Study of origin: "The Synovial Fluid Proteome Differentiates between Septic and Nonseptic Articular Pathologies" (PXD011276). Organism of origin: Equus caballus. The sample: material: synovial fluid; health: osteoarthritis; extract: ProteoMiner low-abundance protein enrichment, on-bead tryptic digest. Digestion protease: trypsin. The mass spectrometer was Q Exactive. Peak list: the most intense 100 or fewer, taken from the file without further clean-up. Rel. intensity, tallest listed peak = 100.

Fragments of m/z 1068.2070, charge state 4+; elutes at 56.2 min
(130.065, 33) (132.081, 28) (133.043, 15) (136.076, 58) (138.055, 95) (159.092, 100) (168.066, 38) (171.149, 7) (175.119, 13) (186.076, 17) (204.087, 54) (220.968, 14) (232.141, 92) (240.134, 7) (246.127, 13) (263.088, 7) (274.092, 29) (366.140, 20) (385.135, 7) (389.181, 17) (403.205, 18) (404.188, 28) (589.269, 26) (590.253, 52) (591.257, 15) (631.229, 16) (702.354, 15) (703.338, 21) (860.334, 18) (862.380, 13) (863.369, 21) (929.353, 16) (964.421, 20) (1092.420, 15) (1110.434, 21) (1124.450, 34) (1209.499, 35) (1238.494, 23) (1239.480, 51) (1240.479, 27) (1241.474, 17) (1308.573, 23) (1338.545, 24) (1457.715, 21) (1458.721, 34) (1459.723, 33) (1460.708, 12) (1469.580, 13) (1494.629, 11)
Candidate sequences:
1. C(+57.02)FDHAAGTSYVVGETWEKPYQGWMMVDC(+57.02)TC(+57.02)LGEGN(+0.98)GR (confidence 0.90)
Mods: carbamidomethylation on C1, carbamidomethylation on C28, carbamidomethylation on C30 and deamidation on N35
Elemental formula: C183H265N49O60S5
Monoisotopic mass: 4268.7795 Da
Precursor error: +4.5 ppm
Explained intensity: 58%
Protein match: Fibronectin (FN1, Q28377)
Residues: 186-222
Taxon: Equus caballus
Neutral mass: 4268.799 Da
Residues whose order the peaks leave open: C1-A5, A6-T8, S9-Y10, G13-E14, T15-M24, G32-E33, G34-N35
Peak labels:
133.043: a1
136.076: Imm-Y
159.092: Imm-W
175.119: y1
232.141: y2
263.088: internal MM
389.181: internal PYQ
404.188: y4
590.253: y6
591.257: y6 isotope
631.229: b5
703.338: y7
860.334: b8
863.369: y8
929.353: b9-18
964.421: y9
1092.420: b10-18
1110.434: b10
1124.450: y10
1209.499: b11
1239.480: y11
1240.479: y11 isotope
1241.474: y11 2nd isotope
1308.573: b12
1338.545: y12
1469.580: y13
1494.629: b14